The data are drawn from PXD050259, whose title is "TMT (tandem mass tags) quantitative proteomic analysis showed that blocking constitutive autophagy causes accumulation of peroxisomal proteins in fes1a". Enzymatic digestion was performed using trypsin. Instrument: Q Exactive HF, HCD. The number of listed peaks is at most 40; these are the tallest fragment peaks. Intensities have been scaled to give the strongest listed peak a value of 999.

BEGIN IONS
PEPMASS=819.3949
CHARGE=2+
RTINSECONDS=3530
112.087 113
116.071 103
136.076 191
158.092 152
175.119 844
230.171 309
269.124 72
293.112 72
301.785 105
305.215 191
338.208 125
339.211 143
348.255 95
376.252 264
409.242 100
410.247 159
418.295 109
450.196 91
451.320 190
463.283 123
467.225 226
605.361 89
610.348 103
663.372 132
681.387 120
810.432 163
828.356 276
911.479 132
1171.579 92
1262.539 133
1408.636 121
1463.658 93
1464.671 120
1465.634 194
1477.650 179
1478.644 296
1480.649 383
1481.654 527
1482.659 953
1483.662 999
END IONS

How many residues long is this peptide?
It contains 11 residues.

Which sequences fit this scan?
(+304.21)-ASFAETMEYER (confidence 0.99)

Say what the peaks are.
y1 (175.119), y6 (828.356), b1 (376.252), y3 (467.225), Imm-Y (136.076), whole tag (305.215), b5 (810.432), y1-NH3 (158.092), y10 (1262.539), b4-H2O (663.372), b6 (911.479), b2 (463.283), b4 (681.387), b10 isotope (1464.671), Imm-R-NH3 (112.087), b3 (610.348), a1 (348.255), b10 (1463.658), y3-NH3 (450.196)

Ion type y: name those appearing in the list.
y1, y3, y6 and y10.

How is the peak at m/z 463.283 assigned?
Ion b2 is the peak at m/z 463.283: the first 2 residues (AS), charge 1+.

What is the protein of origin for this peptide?
Protein CROWDED NUCLEI 1 (CRWN1, F4HRT5), residues 583 to 593; it is shared, with other genes numbering 2.